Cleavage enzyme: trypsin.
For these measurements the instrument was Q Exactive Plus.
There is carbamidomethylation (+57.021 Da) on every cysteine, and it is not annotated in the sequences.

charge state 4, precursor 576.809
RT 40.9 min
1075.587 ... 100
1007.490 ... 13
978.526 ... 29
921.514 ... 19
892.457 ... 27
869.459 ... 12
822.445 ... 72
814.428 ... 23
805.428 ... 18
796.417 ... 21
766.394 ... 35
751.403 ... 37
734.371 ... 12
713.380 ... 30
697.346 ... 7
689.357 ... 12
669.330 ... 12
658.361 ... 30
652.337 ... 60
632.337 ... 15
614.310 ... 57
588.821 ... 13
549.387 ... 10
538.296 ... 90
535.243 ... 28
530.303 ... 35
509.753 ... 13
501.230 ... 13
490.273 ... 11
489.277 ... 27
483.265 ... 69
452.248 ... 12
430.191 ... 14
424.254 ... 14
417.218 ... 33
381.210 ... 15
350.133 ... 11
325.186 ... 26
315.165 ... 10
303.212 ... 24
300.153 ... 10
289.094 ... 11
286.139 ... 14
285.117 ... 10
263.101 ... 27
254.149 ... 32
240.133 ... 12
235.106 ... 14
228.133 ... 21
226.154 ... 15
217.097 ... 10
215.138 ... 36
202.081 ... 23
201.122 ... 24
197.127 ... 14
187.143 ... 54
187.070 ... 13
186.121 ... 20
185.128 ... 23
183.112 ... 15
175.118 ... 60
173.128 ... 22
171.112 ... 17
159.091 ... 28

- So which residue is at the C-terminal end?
  Residue: arginine (R).

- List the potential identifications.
  GKEDALVTLNSTPGVAVYGEKR (confidence 99%)

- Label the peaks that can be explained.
  171.112,internal VA
173.128,internal VT-28
175.118,y1
183.112,internal VT-18
185.128,internal AL
186.121,b2
187.070,internal DA
187.143,internal TL-28
197.127,internal TL-18
201.122,internal VT
202.081,internal NS
215.138,internal TL
228.133,internal LN
254.149,internal PGV
286.139,internal STP
300.153,internal DAL
303.212,y2
315.165,b3
325.186,internal PGVA
424.254,internal PGVAV
430.191,b4
489.277,y4
501.230,b5
538.296,y10^2
588.821,y11^2
614.310,b6
632.337,y12^2
652.337,y5
689.357,y13^2
713.380,b7
751.403,y6
796.417,y15^2
814.428,b8
822.445,y7
921.514,y8
978.526,y9
1075.587,y10
Another precursor seems to contribute: FDSFQIGNAR/2 at m/z 577.78, with b2 263.101, b3 350.133, y4 417.218, y5 530.303, y6 658.361, y7 805.428, y8 892.457, y9 1007.490